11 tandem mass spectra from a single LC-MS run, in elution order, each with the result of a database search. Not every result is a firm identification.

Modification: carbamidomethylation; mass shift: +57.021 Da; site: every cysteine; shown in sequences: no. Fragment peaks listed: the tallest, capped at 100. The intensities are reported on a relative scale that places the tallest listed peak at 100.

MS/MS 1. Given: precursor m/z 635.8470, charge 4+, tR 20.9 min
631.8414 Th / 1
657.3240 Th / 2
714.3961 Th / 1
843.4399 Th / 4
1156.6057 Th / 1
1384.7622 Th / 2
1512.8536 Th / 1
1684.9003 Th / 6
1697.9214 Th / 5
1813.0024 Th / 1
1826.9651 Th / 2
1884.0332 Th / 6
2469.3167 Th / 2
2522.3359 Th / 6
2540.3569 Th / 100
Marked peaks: b6 = 657.3240, y6 = 714.3961, y7 = 843.4399, b11 = 1156.6057, y12 = 1384.7622, y13 = 1512.8536, y15 = 1684.9003, b16 = 1697.9214, y16 = 1813.0024, b17 = 1826.9651, y17 = 1884.0332, prec = 2540.3569
Peptide call: RKAEGDAKGDKAKVKDEPQRRSA - 0.90
Theoretical neutral mass: 2539.3579 Da
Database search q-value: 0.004

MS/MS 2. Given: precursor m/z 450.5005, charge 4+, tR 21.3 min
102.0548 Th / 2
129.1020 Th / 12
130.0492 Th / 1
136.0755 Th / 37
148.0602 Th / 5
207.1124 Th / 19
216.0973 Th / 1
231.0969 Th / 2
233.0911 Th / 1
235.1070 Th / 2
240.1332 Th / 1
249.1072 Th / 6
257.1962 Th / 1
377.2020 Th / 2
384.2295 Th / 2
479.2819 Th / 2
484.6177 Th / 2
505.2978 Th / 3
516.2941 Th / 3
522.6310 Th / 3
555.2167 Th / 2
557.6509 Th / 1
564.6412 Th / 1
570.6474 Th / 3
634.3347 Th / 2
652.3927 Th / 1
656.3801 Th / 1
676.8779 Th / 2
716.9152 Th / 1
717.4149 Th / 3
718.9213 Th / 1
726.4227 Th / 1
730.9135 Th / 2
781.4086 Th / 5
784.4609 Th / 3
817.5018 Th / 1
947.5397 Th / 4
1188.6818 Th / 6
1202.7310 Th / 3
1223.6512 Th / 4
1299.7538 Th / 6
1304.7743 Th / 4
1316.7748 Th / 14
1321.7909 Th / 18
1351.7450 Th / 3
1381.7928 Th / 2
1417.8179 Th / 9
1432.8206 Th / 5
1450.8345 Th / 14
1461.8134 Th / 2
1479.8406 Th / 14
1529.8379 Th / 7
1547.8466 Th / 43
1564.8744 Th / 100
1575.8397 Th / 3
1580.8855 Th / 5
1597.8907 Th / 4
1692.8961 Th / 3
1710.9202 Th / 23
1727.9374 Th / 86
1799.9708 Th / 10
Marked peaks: imm E = 102.0548, y1-H2O = 130.0492, imm Y = 136.0755, y1 = 148.0602, a2 = 207.1124, y2-H2O = 231.0969, b2 = 235.1070, y2 = 249.1072, int(KK) = 257.1962, y3 = 377.2020, y4 = 505.2978, y5 = 634.3347, y10-H2O++ = 652.3927, y11-H2O++ = 716.9152, y6 = 781.4086, y10-NH3 = 1304.7743, y10 = 1321.7909, y11-H2O = 1432.8206, y11 = 1450.8345, y12-NH3 = 1547.8466, y12 = 1564.8744, y13-NH3 = 1710.9202, y13 = 1727.9374
Peptide call: AYNEKRKKFEKKTE - 0.99
Theoretical neutral mass: 1797.9737 Da
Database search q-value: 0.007

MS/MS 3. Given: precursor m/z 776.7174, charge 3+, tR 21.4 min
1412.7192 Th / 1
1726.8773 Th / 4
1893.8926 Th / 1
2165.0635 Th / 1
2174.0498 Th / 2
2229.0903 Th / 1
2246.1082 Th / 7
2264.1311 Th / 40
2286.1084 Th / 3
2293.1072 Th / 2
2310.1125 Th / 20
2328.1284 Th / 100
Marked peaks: y10 = 1412.7192, y13 = 1726.8773, b16 = 1893.8926, y17 = 2174.0498, prec = 2328.1284
Peptide call: GPGKM[Oxidation]DKGEHRQERRDRPY - 0.60

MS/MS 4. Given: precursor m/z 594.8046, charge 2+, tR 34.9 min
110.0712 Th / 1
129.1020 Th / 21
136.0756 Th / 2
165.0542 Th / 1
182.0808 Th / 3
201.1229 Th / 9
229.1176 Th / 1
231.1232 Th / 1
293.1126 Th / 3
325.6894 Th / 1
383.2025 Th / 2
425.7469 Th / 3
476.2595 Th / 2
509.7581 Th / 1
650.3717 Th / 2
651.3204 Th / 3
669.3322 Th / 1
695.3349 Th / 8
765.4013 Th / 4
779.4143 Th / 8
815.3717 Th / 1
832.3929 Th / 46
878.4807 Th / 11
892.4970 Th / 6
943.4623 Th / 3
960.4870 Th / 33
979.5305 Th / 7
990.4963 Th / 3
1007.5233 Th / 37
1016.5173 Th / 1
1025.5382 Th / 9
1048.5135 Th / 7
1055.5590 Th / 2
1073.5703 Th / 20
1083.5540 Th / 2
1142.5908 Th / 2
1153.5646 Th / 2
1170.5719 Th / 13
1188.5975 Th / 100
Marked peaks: imm H = 110.0712, imm Y = 136.0756, y1 = 182.0808, a2 = 201.1229, b2 = 229.1176, y2-H2O = 293.1126, b5++ = 325.6894, b6++ = 383.2025, b4-H2O = 476.2595, b5 = 650.3717, y5 = 695.3349, b6 = 765.4013, y6-NH3 = 815.3717, y6 = 832.3929, b7 = 878.4807, y7-NH3 = 943.4623, y7 = 960.4870, a8 = 979.5305, b8-NH3 = 990.4963, b8 = 1007.5233, y8-H2O = 1055.5590, y8 = 1073.5703, prec = 1188.5975
Peptide call: DLKHRDLEY - 0.99
Theoretical neutral mass: 1187.5935 Da
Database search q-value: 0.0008

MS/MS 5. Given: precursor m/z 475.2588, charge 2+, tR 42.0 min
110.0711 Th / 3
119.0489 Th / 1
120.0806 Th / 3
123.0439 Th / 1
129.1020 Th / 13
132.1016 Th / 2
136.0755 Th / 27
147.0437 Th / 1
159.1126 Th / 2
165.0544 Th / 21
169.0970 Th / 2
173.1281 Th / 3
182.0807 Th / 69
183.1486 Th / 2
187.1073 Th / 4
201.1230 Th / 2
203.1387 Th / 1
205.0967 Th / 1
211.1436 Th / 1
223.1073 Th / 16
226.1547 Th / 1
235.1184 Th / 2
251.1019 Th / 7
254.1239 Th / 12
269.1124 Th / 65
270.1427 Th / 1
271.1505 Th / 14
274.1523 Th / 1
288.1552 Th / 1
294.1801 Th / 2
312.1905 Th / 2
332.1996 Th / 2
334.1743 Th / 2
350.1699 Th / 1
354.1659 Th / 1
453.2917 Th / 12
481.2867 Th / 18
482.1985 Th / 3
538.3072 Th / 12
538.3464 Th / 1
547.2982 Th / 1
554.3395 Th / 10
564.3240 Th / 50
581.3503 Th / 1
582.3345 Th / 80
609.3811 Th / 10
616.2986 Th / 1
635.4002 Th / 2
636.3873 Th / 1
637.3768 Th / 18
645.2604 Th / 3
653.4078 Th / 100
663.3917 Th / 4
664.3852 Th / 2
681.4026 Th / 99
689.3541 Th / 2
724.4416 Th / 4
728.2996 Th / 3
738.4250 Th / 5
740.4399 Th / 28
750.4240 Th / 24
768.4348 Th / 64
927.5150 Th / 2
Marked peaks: nothing assigned
Peptide call: unknown

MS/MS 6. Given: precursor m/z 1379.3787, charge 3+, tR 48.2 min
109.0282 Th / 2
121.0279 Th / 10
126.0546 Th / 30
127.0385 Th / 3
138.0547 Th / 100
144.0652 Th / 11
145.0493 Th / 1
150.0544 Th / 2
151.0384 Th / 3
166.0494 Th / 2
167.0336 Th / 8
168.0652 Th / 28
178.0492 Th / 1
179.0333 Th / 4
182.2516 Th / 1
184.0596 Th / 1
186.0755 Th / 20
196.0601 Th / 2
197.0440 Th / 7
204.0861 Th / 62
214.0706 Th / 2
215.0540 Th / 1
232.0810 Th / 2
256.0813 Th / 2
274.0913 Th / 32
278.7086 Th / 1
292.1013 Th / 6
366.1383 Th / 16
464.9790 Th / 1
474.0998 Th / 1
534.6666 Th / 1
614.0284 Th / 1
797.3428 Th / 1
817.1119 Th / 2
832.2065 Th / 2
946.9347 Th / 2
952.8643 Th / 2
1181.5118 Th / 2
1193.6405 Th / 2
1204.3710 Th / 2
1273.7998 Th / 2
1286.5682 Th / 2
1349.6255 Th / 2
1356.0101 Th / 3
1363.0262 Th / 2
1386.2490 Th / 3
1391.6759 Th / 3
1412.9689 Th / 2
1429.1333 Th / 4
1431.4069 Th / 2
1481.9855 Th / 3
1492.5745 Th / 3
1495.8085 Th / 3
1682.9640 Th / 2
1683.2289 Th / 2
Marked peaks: nothing assigned
Peptide call: none found

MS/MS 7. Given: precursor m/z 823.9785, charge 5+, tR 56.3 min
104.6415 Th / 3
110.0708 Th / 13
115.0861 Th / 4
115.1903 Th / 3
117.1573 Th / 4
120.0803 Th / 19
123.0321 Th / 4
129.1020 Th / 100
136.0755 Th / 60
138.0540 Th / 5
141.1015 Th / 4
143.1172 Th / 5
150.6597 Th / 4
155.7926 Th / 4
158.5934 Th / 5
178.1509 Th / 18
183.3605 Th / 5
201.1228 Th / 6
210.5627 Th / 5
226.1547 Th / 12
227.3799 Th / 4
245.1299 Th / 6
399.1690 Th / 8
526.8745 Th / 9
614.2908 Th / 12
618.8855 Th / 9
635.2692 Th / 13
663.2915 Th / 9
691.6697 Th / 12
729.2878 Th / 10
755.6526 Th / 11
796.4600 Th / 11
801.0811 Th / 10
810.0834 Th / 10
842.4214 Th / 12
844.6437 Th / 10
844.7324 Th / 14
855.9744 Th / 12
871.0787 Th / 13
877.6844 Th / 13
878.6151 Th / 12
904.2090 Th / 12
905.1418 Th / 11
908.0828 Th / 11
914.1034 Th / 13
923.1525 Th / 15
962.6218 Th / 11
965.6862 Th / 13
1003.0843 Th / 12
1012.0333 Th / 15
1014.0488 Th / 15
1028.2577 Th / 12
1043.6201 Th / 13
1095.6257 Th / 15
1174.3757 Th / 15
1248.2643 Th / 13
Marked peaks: nothing assigned
Peptide call: unidentified

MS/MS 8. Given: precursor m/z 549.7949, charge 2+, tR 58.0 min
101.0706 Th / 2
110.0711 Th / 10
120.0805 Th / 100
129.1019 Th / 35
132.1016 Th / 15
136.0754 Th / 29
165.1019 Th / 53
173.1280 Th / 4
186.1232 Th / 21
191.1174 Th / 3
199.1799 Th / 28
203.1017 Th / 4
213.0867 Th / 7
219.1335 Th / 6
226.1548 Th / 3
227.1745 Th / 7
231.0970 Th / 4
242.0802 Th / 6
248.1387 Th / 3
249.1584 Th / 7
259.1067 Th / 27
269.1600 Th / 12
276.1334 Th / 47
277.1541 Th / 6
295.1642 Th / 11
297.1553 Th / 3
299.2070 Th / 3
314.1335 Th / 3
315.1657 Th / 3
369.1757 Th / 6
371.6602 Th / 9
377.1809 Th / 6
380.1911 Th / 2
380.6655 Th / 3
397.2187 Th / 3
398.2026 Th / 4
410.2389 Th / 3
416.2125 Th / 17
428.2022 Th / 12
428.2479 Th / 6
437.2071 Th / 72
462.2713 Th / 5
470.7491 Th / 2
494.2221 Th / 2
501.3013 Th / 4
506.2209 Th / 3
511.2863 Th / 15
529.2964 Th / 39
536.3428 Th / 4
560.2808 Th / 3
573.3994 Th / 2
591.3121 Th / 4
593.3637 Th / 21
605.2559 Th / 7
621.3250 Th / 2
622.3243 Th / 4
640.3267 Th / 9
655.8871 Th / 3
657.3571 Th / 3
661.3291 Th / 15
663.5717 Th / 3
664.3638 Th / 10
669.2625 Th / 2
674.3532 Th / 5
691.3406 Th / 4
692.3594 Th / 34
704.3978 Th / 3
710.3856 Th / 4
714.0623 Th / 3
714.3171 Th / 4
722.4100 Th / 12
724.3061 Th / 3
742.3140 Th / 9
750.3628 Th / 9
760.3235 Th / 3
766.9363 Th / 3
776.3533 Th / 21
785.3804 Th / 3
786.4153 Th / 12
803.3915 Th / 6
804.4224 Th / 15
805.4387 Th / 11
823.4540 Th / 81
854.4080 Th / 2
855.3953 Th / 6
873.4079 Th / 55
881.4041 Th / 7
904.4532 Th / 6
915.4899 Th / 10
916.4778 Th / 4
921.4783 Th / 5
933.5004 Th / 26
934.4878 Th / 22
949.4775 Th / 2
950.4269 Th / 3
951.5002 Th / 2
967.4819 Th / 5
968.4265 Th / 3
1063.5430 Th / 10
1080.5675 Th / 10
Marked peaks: imm Q = 101.0706, imm F = 120.0805, y1 = 132.1016, imm Y = 136.0754, a2 = 248.1387, b2-NH3 = 259.1067, b2 = 276.1334, y2-H2O = 277.1541, y2 = 295.1642, int(EGK-H2O) = 297.1553, int(GKL) = 299.2070, int(EGK) = 315.1657, b3 = 377.1809, int(TEGK) = 416.2125, int(EGKL) = 428.2479, int(GKLY) = 462.2713, b4 = 506.2209, y4 = 536.3428, y5 = 593.3637, b6 = 691.3406, y6-H2O = 704.3978, y6 = 722.4100, b7-H2O = 786.4153, b7 = 804.4224, y7-H2O = 805.4387, y7 = 823.4540, y8-H2O = 933.5004, y8-NH3 = 934.4878, b8-H2O = 949.4775, b8 = 967.4819
Peptide call: FQTEGKLYL - 0.99
Theoretical neutral mass: 1097.5757 Da
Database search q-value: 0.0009

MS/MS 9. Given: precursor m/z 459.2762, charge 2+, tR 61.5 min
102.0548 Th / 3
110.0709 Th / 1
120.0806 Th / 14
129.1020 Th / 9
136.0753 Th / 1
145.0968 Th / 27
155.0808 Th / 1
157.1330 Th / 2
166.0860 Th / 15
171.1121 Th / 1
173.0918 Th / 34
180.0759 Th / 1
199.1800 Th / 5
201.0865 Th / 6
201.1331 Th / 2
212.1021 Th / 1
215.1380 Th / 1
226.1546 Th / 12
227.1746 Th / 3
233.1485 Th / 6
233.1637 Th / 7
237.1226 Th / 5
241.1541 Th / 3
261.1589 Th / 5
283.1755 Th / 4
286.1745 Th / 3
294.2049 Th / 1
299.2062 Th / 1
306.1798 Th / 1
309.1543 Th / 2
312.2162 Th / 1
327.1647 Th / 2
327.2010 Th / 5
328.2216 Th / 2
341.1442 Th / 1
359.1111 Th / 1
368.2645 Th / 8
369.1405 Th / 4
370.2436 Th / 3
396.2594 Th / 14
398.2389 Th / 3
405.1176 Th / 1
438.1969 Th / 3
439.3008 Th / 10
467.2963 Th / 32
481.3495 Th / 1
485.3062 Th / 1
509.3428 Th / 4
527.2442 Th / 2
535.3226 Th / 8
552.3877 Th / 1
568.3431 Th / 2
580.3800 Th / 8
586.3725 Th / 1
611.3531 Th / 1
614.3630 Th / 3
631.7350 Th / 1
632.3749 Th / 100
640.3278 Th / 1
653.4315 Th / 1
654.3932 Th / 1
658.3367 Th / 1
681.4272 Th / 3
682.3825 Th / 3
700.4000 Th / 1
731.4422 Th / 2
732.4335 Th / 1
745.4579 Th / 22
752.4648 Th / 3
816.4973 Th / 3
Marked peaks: imm F = 120.0806, a2 = 145.0968, b2-H2O = 155.0808, y1 = 166.0860, int(GL) = 171.1121, b2 = 173.0918, int(PK) = 226.1546, y2 = 237.1226, int(PKG) = 283.1755, b3 = 286.1745, int(KGL) = 299.2062, int(KGLA) = 370.2436, int(IPKG) = 396.2594, int(PKGLA) = 467.2963, y5 = 535.3226, b6 = 568.3431, y6 = 632.3749, a7 = 653.4315, b7 = 681.4272, y7 = 745.4579, b8 = 752.4648, y8 = 816.4973
Peptide call: TAIPKGLAF - 0.99
Theoretical neutral mass: 916.5382 Da
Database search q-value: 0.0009

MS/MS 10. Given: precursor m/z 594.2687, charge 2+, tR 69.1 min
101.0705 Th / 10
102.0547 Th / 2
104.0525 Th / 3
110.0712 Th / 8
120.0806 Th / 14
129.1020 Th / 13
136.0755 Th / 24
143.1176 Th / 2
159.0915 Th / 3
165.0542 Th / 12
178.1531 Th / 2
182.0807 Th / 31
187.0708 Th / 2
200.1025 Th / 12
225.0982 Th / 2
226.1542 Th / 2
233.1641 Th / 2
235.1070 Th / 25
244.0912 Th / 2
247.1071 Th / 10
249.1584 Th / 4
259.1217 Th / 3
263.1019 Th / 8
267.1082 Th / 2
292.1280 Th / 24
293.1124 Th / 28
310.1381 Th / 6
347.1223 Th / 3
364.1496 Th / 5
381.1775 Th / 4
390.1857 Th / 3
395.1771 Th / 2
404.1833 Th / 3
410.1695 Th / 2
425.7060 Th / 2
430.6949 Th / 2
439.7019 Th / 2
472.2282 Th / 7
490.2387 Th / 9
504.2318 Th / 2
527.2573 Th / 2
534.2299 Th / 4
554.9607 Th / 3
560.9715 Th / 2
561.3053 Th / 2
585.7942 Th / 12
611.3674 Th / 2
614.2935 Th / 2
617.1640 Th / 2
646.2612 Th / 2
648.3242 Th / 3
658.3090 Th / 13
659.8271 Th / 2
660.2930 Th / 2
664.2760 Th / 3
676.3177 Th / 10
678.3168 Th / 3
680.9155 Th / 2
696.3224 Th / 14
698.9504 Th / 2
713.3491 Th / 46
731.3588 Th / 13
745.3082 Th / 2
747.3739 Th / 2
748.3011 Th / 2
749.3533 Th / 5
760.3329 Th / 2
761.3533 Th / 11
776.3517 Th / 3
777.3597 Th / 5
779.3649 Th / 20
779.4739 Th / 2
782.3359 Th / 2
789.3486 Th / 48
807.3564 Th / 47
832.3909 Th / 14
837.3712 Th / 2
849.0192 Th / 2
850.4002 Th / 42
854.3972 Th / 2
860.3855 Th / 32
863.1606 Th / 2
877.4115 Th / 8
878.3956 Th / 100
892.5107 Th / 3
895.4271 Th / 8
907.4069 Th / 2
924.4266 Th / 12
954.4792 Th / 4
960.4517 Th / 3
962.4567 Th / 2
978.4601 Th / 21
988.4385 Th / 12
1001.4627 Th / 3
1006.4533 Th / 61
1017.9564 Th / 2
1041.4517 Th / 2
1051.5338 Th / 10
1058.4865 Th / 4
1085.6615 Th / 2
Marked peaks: imm Q = 101.0705, a1 = 102.0547, imm M = 104.0525, imm F = 120.0806, imm Y = 136.0755, imm W = 159.0915, y1 = 182.0807, b2 = 187.0708, int(AQ) = 200.1025, y2-H2O = 292.1280, y2-NH3 = 293.1124, y2 = 310.1381, y3-NH3 = 364.1496, y3 = 381.1775, b6-H2O++ = 395.1771, b6++ = 404.1833, b7-H2O++ = 430.6949, b7++ = 439.7019, b4-H2O = 472.2282, b4 = 490.2387, a5 = 648.3242, b5-H2O = 658.3090, b5 = 676.3177, a6 = 779.3649, b6-H2O = 789.3486, b6 = 807.3564, y6-NH3 = 837.3712, a7 = 850.4002, y6 = 854.3972, b7-H2O = 860.3855, b7 = 878.3956, a8 = 978.4601, b8-H2O = 988.4385, y7 = 1001.4627, b8 = 1006.4533, y8-NH3 = 1041.4517, y8 = 1058.4865
Peptide call: EGFRWMAQY - 0.99
Theoretical neutral mass: 1186.5230 Da
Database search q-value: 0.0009

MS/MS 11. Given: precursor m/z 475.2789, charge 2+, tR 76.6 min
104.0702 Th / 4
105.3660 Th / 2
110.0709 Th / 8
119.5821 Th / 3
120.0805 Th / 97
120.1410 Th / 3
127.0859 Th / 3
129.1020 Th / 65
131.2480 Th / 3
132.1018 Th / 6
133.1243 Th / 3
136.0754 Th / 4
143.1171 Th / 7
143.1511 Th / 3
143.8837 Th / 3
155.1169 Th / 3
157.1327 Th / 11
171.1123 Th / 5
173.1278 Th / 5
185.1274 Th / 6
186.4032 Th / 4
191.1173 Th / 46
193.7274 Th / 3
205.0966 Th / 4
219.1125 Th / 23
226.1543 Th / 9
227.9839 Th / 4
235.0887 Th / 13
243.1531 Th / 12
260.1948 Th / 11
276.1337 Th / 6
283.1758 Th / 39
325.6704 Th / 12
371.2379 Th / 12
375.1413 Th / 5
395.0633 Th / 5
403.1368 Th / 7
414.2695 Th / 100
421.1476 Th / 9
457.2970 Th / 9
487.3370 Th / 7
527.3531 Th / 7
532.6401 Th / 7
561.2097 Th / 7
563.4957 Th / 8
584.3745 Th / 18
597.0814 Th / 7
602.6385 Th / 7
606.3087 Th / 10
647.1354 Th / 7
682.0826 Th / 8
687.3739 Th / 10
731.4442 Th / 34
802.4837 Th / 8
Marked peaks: imm F = 120.0805, y1 = 132.1018, int(GL-CO) = 143.1171, int(GL) = 171.1123, a2 = 191.1173, int(FG) = 205.0966, b2 = 219.1125, y2 = 260.1948, int(AFG) = 276.1337, int(PGK) = 283.1758, y4 = 414.2695, y5 = 527.3531, y6 = 584.3745, y7 = 731.4442, y8 = 802.4837
Peptide call: FAFGLPGKL - 0.99
Theoretical neutral mass: 948.5433 Da
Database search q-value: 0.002

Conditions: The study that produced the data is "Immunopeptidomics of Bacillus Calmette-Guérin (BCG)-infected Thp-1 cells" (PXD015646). Conditions of this sample: organism: Homo sapiens infected with Mycobacterium bovis BCG; strain: THP-1; material: macrophage-like cells (PMA-differentiated); treatment: infection with BCG-GFP; extract: HLA class I-bound peptides (W6/32 immunoprecipitation); fraction: pooled even HPLC fractions. Measurement was carried out with no protease digestion. Instrument of acquisition: Orbitrap Fusion Lumos.